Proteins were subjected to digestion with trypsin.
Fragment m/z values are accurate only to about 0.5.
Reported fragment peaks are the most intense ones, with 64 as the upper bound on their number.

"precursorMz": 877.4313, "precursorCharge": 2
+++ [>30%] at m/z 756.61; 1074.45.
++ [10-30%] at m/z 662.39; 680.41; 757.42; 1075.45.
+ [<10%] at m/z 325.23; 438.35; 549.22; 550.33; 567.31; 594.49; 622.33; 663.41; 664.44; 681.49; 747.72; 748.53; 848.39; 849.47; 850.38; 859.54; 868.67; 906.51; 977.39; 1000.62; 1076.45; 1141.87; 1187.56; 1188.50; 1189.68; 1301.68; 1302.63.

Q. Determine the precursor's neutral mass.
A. Using (m/z − 1.00728) × 2, the mass is 1752.848 Da.

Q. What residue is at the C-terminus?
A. The residue is arginine (R).

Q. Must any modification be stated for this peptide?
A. Yes (carbamidomethylation on C11).

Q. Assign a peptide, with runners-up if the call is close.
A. EIPLNLPEPEC(+57.02)WTR
Probability: 0.99

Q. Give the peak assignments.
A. {"622.33": "y4", "848.39": "y6 +PE", "1074.45": "y8 +PE", "1187.56": "y9 +L", "756.61": "y12^2+ +PLN", "567.31": "b5", "680.41": "b6 +L", "906.51": "b8 +PE", "549.22": "b5-18", "662.39": "b6-18", "681.49": "b6 M+1", "849.47": "y6 M+1", "1075.45": "y8 M+1", "1188.50": "y9 M+1"}

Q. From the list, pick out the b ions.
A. b5, b6 and b8.

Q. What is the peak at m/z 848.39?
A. At m/z 848.39: y6, corresponding to the last 6 residues (PECWTR), charge 1+.

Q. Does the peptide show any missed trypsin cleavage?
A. There are none.